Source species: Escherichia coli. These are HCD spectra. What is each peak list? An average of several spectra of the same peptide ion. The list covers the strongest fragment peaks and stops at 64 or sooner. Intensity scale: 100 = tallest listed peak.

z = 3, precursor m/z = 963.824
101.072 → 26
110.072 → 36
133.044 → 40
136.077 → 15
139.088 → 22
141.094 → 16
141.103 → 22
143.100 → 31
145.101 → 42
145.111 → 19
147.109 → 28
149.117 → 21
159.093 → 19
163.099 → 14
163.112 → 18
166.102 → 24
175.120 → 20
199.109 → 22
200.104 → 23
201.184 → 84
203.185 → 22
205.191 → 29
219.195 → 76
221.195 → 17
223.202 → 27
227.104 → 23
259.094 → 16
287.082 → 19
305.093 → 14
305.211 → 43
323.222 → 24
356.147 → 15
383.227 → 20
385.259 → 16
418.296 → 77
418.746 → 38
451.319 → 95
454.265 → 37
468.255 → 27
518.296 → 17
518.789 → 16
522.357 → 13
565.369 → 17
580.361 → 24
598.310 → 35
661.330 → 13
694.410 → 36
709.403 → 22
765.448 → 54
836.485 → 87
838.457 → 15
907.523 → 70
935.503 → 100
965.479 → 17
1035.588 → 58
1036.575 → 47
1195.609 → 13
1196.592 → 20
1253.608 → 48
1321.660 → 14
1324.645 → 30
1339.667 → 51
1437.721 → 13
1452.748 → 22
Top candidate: (+304.21)-LFEAAAQC(+57.02)SGILAGC(+57.02)TPEEEK(+304.21) (secure)
Mods: an iTRAQ 8-plex tag on the N-terminus, carbamidomethylation on C8, carbamidomethylation on C15 and an iTRAQ 8-plex tag on K21
Formula: C110[13C]14H201N31[15N]2O41S2
Calculated monoisotopic mass: 2888.4510 Da
Matched intensity: 59%
Cleavages seen: 19 of 20
Protein: Octaprenyl diphosphate synthase (ispB, P0AD57)
Residues: 174-194
Taxon: Escherichia coli
Stretches of unproven order: S9-G10
Ions assigned:
m/z 101.072: Q immonium
m/z 133.044: C(cam) immonium
m/z 199.109: int TP
m/z 200.104: int AQ
m/z 227.104: int PE
m/z 259.094: int EE
m/z 287.082: int C(+57.02)SG-18
m/z 305.093: int C(+57.02)SG
m/z 305.211: intact tag
m/z 356.147: int PEE
m/z 418.296: b(1)
m/z 451.319: y(1)
m/z 468.255: y(5)^2+
m/z 518.789: y(6)^2+
m/z 565.369: b(2)
m/z 580.361: y(2)
m/z 694.410: b(3)
m/z 709.403: y(3)
m/z 765.448: b(4)
m/z 836.485: b(5)
m/z 838.457: y(4)
m/z 907.523: b(6)
m/z 935.503: y(5)
m/z 1035.588: b(7)
m/z 1036.575: b(7) 13C
m/z 1195.609: b(8)
m/z 1196.592: y(7)
m/z 1253.608: y(8)
m/z 1321.660: b(10)-18
m/z 1324.645: y(9)
m/z 1339.667: b(10)
m/z 1437.721: y(10)
m/z 1452.748: b(11)